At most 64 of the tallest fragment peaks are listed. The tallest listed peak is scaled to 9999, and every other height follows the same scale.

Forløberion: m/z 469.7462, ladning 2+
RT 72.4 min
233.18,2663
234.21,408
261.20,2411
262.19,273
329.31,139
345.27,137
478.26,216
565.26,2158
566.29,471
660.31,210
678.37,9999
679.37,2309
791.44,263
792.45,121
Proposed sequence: FLLSDESK
How sure: 99%
Precursor mass error: +2.3 ppm
Share of listed intensity explained: 98%
Cleavages seen: 6 of 7
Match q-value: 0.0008
Fragment assignments:
233.18,2663 = a2
234.21,408 = y2
261.20,2411 = b2
262.19,273 = unknown
329.31,139 = unknown
345.27,137 = y3-18
478.26,216 = y4
565.26,2158 = y5
566.29,471 = y5 isotope
660.31,210 = y6-18
678.37,9999 = y6
679.37,2309 = y6 isotope
791.44,263 = y7
792.45,121 = b7

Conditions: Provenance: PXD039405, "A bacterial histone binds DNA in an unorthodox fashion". Conditions of this sample: organism: Bdellovibrio bacteriovorus; material: cells; extract: sucrose gradient top fraction (soluble cytosolic proteins); method: LTQ Orbitrap Velos, CID, 120 min stepped gradient. Enzyme: trypsin. Peptide fragmentation: CID. Fragment m/z values are accurate only to about 0.5.